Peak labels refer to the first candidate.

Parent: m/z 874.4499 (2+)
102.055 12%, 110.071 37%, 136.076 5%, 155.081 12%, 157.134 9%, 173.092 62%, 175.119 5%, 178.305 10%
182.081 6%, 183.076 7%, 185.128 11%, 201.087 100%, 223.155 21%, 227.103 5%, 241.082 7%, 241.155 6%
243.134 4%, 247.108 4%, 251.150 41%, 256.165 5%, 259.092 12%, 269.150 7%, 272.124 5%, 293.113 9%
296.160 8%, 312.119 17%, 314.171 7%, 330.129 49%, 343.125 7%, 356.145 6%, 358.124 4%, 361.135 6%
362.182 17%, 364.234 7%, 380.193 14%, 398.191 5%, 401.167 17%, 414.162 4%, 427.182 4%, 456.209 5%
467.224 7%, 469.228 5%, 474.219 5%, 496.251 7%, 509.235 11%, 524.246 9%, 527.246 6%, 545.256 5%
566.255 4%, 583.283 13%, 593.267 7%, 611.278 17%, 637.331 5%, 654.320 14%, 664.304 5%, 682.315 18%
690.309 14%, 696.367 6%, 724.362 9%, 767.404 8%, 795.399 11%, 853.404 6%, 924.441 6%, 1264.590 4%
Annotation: 175.119 = y1 +R, 467.224 = y3 +YE, 1264.590 = y10, 102.055 = Imm-E, 136.076 = Imm-Y
Proposed peptide: VALSLNNNEVNIYER 60%

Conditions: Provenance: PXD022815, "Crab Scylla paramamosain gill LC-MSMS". Sample source (organism): Scylla paramamosain. Proteins were digested with trypsin. Fragmentation was carried out by HCD, with Orbitrap Fusion Lumos as the instrument.